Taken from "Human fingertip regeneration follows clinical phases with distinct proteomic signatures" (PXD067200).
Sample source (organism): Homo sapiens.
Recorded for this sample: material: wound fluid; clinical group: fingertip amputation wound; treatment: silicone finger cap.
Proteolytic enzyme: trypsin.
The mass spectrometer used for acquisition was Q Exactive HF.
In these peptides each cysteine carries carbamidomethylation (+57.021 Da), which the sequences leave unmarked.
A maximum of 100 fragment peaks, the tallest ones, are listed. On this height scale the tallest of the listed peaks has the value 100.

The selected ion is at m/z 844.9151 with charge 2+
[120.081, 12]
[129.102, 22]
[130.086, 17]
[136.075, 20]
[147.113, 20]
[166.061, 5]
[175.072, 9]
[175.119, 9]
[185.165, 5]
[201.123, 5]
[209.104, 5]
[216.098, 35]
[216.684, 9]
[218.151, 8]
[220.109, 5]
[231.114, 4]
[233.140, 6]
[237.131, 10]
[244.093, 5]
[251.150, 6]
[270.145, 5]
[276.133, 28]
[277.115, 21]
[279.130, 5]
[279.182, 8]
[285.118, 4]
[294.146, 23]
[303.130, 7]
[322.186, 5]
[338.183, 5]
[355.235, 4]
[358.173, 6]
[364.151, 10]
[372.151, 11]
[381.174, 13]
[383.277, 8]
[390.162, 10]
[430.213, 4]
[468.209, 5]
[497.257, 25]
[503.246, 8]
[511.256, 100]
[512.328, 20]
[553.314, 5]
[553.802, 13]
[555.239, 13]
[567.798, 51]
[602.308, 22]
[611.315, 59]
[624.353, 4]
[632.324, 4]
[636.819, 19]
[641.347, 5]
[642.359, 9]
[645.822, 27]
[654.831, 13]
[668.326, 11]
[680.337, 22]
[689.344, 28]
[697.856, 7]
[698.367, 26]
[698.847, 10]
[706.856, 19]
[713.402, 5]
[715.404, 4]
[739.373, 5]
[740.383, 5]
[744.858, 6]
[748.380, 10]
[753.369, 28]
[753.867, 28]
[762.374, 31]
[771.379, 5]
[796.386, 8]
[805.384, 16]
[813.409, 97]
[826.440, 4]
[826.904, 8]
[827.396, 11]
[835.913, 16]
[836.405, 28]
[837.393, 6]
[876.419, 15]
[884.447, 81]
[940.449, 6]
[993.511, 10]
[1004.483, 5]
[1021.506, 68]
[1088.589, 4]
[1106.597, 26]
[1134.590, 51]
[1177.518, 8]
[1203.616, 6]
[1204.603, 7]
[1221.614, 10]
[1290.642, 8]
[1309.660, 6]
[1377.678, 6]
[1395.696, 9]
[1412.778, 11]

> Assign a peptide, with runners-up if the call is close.
- RLLEGEDAHLSSSQF - high

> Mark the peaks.
| m/z | ion |
|---|---|
| 294.146 | y2 |
| 381.174 | y3 |
| 468.209 | y4 |
| 555.239 | y5 |
| 668.326 | y6 |
| 805.384 | y7 |
| 876.419 | y8 |
| 1177.518 | y11 |
| 383.277 | b3 |
| 813.409 | b7 |
| 884.447 | b8 |
| 1021.506 | b9 |
| 511.256 | b9++ |
| 1134.590 | b10 |
| 567.798 | b10++ |
| 1221.614 | b11 |
| 611.315 | b11++ |
| 654.831 | b12++ |
| 1395.696 | b13 |
| 762.374 | b14++ |
| 276.133 | y2-H2O |
| 277.115 | y2-NH3 |
| 364.151 | y3-NH3 |
| 796.386 | b7-NH3 |
| 1004.483 | b9-NH3 |
| 1203.616 | b11-H2O |
| 1204.603 | b11-NH3 |
| 602.308 | b11-H2O++ |
| 1290.642 | b12-H2O |
| 645.822 | b12-H2O++ |
| 1377.678 | b13-H2O |
| 689.344 | b13-H2O++ |
| 753.369 | b14-H2O++ |
| 753.867 | b14-NH3++ |
| 993.511 | a9 |
| 1106.597 | a10 |
| 835.913 | precursor-H2O++ |
| 836.405 | precursor-NH3++ |
| 175.072 | internal-SS |
| 201.123 | internal-LS |
| 209.104 | internal-AH |
| 216.098 | internal-SQ |
| 251.150 | internal-HL |
| 285.118 | internal-SSQ-H2O |
| 303.130 | internal-SSQ |
| 322.186 | internal-AHL |
| 338.183 | internal-HLS |
| 390.162 | internal-SSSQ |
| 120.081 | imm(F) |

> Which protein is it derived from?
Keratin, type I cytoskeletal 14 (KRT14, P02533), residues 417 to 431.

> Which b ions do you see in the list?
b3, b7, b8, b9, b10, b11, b12, b13 and b14.